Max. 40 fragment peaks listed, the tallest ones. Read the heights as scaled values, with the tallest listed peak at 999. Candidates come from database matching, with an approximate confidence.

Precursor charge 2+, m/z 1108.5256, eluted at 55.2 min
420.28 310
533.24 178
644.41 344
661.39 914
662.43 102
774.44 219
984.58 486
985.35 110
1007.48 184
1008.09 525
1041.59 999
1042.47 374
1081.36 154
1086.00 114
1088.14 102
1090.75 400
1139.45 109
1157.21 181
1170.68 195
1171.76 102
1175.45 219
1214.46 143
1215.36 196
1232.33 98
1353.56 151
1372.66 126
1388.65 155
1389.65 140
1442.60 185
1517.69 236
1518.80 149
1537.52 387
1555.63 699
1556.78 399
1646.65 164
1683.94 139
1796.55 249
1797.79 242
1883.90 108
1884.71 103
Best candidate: TTFGYEEW(diox)EGPLIQISGEK 90%
PTMs: dioxidation on W8 | Share of listed intensity explained: 66% | Backbone bonds with an ion: 12 of 18 | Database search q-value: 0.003 | Observed mass: 2215.037 Da | Order not shown by the fragments: F3-Y5, P11-L12, G17-K19
Peak labels:
y4 420.28
y5 533.24
y6 661.39
y7 774.44
y9 984.58
y10 1041.59
y11 1170.68
y12 1388.65
y13 1517.69
y14 1646.65
y17^2+ 1007.48
b9 1175.45
b10 1232.33
b12 1442.60
b13 1555.63
b16 1883.90
b10-H2O 1214.46
y6 M+1 662.43
y10 M+1 1042.47
y11 M+1 1171.76
y12 M+1 1389.65
y13 M+1 1518.80
b13 M+1 1556.78
b16 M+1 1884.71

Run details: Organism of origin: Verticillium longisporum. Sample conditions: strain: Vl43; material: culture supernatant (exoproteome); medium: simulated xylem medium; time: 4 days in test medium after 4 days pre-culture. Proteolytic enzyme: trypsin. Fragmentation was carried out by CID, with LTQ Orbitrap Velos as the instrument. Fragments were measured at unit resolution, so match them within 0.5 m/z.